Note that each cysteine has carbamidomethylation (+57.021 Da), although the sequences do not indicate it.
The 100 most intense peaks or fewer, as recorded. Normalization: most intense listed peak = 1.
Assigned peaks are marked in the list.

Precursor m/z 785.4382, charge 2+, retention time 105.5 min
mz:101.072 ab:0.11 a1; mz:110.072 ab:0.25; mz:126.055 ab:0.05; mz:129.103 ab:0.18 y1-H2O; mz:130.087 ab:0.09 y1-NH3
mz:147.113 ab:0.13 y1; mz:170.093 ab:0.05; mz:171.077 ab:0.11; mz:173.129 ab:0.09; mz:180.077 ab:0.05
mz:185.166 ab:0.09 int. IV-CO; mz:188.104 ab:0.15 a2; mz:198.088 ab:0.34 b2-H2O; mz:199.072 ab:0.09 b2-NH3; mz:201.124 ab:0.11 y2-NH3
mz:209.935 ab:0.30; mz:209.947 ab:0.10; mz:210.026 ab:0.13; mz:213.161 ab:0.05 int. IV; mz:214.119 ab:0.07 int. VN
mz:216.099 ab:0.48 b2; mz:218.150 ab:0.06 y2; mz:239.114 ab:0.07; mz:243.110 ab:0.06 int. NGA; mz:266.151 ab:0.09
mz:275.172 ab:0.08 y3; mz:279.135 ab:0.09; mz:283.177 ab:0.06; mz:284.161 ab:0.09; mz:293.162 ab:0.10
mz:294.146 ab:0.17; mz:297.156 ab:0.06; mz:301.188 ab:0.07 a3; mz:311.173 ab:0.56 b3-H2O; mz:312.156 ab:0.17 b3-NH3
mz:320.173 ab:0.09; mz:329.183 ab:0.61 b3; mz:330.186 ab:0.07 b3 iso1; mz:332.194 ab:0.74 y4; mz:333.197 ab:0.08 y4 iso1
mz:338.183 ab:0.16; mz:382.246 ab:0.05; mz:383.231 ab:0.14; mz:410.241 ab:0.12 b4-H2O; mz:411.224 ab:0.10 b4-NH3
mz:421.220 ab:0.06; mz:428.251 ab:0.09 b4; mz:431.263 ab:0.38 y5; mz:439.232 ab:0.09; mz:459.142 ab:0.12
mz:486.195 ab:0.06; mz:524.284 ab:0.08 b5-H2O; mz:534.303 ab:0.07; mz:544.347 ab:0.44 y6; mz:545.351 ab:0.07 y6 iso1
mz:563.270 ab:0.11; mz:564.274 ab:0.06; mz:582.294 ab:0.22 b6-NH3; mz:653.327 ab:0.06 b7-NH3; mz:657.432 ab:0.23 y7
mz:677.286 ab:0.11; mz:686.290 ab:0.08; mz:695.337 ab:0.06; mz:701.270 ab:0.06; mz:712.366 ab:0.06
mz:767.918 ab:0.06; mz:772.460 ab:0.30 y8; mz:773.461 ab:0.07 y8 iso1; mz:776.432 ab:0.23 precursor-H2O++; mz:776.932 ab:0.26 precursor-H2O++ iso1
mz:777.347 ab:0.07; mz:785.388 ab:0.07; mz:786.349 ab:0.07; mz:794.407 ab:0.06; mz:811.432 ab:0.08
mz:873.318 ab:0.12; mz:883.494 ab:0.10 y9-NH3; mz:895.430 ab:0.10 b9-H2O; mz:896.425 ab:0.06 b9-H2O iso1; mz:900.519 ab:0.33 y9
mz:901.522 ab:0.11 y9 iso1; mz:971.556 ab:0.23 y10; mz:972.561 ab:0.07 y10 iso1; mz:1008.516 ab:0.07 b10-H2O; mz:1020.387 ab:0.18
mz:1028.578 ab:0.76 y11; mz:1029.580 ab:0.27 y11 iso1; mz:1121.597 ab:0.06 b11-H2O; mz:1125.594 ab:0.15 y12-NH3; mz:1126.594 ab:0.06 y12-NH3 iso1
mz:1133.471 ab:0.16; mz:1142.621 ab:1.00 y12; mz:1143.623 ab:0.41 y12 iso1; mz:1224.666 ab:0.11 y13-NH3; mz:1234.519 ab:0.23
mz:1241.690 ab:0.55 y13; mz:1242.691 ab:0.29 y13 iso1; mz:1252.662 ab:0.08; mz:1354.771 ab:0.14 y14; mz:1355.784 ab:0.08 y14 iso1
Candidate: QSIVNGAQDILVGGAK [0.99]
Elemental formula: C67H116N20O23
Theoretical neutral mass: 1568.8522 Da
Share of listed intensity explained: 73%
Bond coverage: 14 of 15
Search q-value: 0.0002
From protein: HL08109p (Acaa, Q9VL70)
Protein positions: 99-114
Termini: one end was not made by the enzyme
Order not fixed by the main ion series: Q1-S2

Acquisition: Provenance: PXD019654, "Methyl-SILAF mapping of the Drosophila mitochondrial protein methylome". The material is from Drosophila melanogaster. The protease used was trypsin. Peptides were fragmented with HCD.